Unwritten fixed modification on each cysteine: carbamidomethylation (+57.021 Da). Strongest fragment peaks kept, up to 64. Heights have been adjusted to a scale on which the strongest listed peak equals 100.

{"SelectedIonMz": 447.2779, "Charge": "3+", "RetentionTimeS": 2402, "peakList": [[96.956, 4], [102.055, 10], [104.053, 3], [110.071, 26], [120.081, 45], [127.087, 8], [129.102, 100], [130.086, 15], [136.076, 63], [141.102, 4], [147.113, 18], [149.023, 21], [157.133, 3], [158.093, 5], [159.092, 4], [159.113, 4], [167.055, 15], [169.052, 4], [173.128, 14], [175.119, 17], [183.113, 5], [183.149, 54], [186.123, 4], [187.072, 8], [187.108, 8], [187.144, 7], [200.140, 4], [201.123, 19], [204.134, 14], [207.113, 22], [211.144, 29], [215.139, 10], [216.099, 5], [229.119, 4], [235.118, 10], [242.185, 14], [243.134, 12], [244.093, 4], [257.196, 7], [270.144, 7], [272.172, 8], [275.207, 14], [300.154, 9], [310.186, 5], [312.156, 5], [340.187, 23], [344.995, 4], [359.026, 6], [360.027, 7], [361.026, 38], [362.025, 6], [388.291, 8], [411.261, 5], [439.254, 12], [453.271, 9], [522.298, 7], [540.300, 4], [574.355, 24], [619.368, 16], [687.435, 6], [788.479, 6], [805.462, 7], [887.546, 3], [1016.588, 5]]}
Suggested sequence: LPIEVTIGELKK
How sure: favoured, 80%
Lower-ranked matches: IPIEVTIGELKK (outside chance, 15%)
Leucine and isoleucine cannot be told apart here.
Ions assigned under the best match:
129.102,y1-H2O
183.149,a2
211.144,b2
574.355,y5
340.187,int PIE
147.113,y1
130.086,y1-NH3
275.207,y2
439.254,int PIEV
102.055,imm E
453.271,b4
300.154,int IGE
388.291,y3
257.196,y2-H2O
788.479,y7
687.435,y6
1016.588,y9
540.300,int PIEVT
887.546,y8

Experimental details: The digestion used trypsin. The spectra were recorded with HCD fragmentation.